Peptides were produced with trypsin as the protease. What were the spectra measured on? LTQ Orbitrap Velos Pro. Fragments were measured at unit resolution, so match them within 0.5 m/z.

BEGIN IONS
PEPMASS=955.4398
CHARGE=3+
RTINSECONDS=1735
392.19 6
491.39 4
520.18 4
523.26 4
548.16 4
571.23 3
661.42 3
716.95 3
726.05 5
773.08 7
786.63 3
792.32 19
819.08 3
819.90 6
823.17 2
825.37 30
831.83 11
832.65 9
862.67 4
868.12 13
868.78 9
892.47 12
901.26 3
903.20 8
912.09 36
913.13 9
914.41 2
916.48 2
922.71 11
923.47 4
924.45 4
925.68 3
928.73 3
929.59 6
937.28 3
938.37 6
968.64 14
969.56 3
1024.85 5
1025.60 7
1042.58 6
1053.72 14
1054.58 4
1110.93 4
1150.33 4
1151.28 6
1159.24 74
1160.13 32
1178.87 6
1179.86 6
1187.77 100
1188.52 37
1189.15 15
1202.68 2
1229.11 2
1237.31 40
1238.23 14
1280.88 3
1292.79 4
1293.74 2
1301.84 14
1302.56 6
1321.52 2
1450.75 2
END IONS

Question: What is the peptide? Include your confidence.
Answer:
  VYEVGPNGIIC[Carbamidomethyl]PDEPADRPVDHESAQ: 0.99

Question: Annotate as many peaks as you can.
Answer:
b3: 392.19
b4: 491.39
b5: 548.16
y5: 571.23
y12²⁺: 661.42
y13²⁺: 726.05
y22³⁺: 792.32
y23³⁺: 825.37
y15²⁺: 831.83
y24³⁺: 868.12
y16²⁺: 912.09
y25³⁺: 922.71
b9: 929.59
y17²⁺: 968.64
b10: 1042.58
y19²⁺: 1053.72
y21²⁺: 1159.24
y22²⁺: 1187.77
b11: 1202.68
y23²⁺: 1237.31
b23²⁺: 1280.88
y24²⁺: 1301.84
y12: 1321.52
y13: 1450.75

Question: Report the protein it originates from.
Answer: carbonic anhydrase (DSJ38_13015, A0AB73YL74), residues 739 to 764 (shared; other genes: 3).